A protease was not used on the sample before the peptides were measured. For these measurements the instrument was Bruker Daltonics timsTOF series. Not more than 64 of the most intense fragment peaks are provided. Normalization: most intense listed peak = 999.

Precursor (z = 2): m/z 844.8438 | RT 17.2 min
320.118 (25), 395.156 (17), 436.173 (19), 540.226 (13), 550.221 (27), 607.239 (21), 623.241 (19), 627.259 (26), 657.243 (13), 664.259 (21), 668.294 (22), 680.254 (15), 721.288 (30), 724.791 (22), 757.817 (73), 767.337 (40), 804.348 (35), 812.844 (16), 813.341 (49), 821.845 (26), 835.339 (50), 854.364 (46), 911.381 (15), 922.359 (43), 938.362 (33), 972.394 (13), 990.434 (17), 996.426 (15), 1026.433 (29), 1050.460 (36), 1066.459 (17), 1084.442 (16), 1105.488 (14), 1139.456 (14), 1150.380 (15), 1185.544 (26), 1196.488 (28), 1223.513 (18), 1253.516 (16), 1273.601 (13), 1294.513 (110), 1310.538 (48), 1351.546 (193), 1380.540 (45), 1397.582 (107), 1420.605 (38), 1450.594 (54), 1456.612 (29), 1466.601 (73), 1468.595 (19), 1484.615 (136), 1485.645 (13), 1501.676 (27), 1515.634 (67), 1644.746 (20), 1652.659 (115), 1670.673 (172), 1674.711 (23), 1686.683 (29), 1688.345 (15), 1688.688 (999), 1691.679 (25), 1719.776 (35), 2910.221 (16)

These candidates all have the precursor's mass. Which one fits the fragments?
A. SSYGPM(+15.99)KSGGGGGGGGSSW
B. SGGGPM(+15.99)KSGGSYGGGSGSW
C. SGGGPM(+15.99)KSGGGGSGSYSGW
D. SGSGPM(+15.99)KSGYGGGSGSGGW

It's A: SSYGPM(+15.99)KSGGGGGGGGSSW. b and y ions that find a matching peak: 22 for A, 9 for B, 1 for C and 6 for D.

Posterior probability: 0.99
Assignments: 436.173 = y4, 550.221 = y6, 607.239 = y7, 664.259 = y8, 721.288 = y9, 835.339 = y11, 922.359 = y12, 1050.460 = y13, 1294.513 = y15, 1351.546 = y16, 757.817 = y17++, 395.156 = b4, 767.337 = b7, 854.364 = b8, 911.381 = b9, 1139.456 = b13, 1196.488 = b14, 1253.516 = b15, 627.259 = b15++, 1310.538 = b16, 1397.582 = b17, 1484.615 = b18, 320.118 = b3-H2O, 1380.540 = b17-NH3, 1420.605 = b18-CH4SO, 1466.601 = b18-H2O, 1456.612 = a18, 812.844 = parent-CH4SO++, 1688.688 = parent